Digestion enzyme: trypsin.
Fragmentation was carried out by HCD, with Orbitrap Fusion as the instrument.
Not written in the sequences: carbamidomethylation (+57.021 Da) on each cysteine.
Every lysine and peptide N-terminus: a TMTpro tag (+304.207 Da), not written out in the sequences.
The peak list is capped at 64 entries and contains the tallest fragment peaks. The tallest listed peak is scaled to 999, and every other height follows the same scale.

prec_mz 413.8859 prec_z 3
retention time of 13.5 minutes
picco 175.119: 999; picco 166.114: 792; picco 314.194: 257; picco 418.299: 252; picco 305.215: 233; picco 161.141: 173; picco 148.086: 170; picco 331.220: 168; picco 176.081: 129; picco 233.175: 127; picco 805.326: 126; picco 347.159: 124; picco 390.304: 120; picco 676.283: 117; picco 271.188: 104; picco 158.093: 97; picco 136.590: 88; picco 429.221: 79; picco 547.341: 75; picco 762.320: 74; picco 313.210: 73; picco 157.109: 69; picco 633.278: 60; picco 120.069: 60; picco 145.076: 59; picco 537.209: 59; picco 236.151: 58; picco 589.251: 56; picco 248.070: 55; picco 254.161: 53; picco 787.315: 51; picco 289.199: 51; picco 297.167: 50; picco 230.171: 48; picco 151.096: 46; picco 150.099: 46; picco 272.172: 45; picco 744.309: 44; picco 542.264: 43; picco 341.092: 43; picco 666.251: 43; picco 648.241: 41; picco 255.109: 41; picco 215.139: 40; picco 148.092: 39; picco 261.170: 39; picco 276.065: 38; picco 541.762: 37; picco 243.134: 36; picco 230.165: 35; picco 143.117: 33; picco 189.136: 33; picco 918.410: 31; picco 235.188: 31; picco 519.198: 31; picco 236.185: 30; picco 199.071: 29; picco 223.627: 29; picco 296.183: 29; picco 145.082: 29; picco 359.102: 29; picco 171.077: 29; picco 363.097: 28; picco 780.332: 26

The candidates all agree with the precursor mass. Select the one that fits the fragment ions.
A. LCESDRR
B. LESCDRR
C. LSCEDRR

Select B (LESCDRR). Per candidate, the matched b and y ions number 5 for A, 7 for B and 5 for C.

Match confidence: 0.95
Annotated peaks: 175.119 -> y1; 166.114 -> y2++; 314.194 -> y2-NH3; 418.299 -> b1; 305.215 -> intact tag; 331.220 -> y2; 805.326 -> y6-NH3; 347.159 -> y5++; 390.304 -> a1; 676.283 -> y5-NH3; 158.093 -> y1-NH3; 429.221 -> y3-NH3; 547.341 -> b2; 313.210 -> y2-H2O; 157.109 -> y1-H2O; 589.251 -> y4-NH3; 248.070 -> internal SC; 276.065 -> internal CD; 519.198 -> internal SCDR; 223.627 -> y3++; 363.097 -> internal SCD